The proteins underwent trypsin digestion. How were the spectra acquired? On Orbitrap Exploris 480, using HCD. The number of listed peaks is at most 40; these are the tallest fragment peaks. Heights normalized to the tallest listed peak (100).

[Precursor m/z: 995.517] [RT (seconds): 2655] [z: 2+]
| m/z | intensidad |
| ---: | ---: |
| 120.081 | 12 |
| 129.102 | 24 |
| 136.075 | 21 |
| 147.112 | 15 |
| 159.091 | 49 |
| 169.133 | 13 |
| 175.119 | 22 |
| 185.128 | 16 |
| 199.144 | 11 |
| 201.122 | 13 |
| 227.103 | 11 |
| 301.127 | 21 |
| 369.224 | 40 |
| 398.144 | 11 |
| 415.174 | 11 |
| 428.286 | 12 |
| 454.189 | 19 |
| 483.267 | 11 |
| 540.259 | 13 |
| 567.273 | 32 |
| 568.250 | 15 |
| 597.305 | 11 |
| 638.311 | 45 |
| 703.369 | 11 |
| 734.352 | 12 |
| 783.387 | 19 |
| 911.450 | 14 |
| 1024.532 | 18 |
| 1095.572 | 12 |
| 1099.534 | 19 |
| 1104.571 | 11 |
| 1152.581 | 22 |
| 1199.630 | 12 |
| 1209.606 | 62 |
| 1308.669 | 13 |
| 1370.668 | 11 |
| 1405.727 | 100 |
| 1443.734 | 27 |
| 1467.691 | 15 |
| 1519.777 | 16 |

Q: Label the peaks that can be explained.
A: 159.091 Imm-W, 175.119 y1, 185.128 AL internal, 301.127 WN internal, 369.224 y3, 415.174 WNN internal, 483.267 y4, 567.273 b5-H2O, 568.250 b5-NH3, 597.305 y5, 703.369 y13++, 783.387 y6, 911.450 y7, 1024.532 y8, 1095.572 y9, 1152.581 y10, 1209.606 y11, 1308.669 y12, 1405.727 y13, 1519.777 y14

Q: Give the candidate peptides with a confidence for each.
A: AVWNNPVGGALQWNNPPR (prob. 0.90)